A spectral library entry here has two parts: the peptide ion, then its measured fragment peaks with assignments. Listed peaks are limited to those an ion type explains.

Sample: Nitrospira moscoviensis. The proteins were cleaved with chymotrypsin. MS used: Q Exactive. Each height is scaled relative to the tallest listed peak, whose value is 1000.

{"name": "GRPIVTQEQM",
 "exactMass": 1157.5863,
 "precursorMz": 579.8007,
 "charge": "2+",
 "masses": [84.045, 86.097, 101.072, 102.056, 104.054, 112.087, 150.059, 197.104, 214.130, 260.107, 261.090, 278.118, 359.156, 396.274, 424.265, 495.340, 523.338, 606.368, 624.381, 724.443, 752.440, 853.493, 881.488],
 "heights": [466, 1000, 531, 420, 163, 66, 395, 211, 205, 270, 283, 80, 78, 87, 185, 234, 401, 72, 120, 130, 242, 181, 202],
 "ann": ["E-H2O immonium", "L/I immonium", "Q immonium", "E immonium", "M immonium", "R-NH3 immonium", "y1", "b2-NH3", "b2", "y2-H2O", "y2-NH3", "y2", "int. TQE", "a4", "b4", "a5", "b5", "b6-H2O", "b6", "a7", "b7", "a8", "b8"]}
Probability: 0.99

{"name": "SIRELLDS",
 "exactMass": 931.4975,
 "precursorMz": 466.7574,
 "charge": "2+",
 "masses": [84.045, 86.097, 88.040, 102.056, 106.051, 112.088, 173.129, 201.124, 203.067, 221.077, 229.118, 357.225, 458.271, 469.242, 486.270, 571.357, 599.353, 684.441, 712.436, 827.464],
 "heights": [74, 1000, 125, 66, 420, 32, 209, 61, 196, 168, 55, 40, 22, 27, 101, 97, 209, 109, 88, 73],
 "ann": ["E-H2O immonium", "L/I immonium", "y1-H2O", "E immonium", "y1", "R-NH3 immonium", "a2", "b2", "y2-H2O", "y2", "int. LD", "b3", "a4", "b4-NH3", "b4", "a5", "b5", "a6", "b6", "b7"]}
Probability: 0.99